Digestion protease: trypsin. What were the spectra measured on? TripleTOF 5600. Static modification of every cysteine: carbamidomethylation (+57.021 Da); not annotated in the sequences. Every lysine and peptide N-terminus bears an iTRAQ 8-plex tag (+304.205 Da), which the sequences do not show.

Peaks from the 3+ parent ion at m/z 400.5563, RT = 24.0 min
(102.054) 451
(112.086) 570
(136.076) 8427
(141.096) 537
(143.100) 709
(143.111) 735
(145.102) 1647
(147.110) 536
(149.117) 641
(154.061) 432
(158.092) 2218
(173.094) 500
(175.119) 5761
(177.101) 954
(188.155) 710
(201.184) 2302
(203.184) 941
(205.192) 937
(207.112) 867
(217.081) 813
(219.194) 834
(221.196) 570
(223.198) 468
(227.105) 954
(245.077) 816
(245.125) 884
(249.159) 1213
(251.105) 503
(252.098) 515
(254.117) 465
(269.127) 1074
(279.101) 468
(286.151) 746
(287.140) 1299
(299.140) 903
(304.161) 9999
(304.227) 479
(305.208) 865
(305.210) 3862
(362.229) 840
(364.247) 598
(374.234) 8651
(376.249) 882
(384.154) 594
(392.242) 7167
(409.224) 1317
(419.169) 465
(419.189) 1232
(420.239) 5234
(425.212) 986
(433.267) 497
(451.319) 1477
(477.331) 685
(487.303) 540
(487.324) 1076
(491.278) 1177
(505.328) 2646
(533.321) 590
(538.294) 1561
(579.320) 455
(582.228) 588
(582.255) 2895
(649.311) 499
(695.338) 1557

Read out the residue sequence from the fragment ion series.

For precursor m/z 400.5563 and charge 3+: neutral mass 1198.647 Da.

For the y series, read from the C-terminus and start from water plus a proton (19.018):
y1 175.119: +156.101 = R
y2 304.161: +129.042 = E
y3 419.189: +115.028 = D
y4 582.255: +163.066 = Y
y5 695.338: +113.083 = L/I
From the end of the y ladder to the whole peptide (MH+): 504.32 = a gap (could be L/I + S, or T + V, after taking off the terminal +304.21, in either order)

b series, read from the N-terminus, starting from a proton (1.007):
b1 392.242: +391.235 = S with the terminal +304.21
b2 505.328: +113.086 = L/I

The peptide comes out as SILYDER, calculated mass 1198.650 Da. The mass differences alone cannot distinguish L from I.

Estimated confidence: 99%
Interpreted peaks: immonium E (102.054), immonium R-NH3 (112.086), immonium Y (136.076), y1-NH3 (158.092), y1 (175.119), internal-DE-CO (217.081), internal-DE (245.077), y2-H2O (286.151), y2-NH3 (287.140), y2 (304.161), a1 (364.247), b1 (392.242), y3 (419.189), a2 (477.331), b2-H2O (487.324), b2 (505.328), y4 (582.255), y5 (695.338)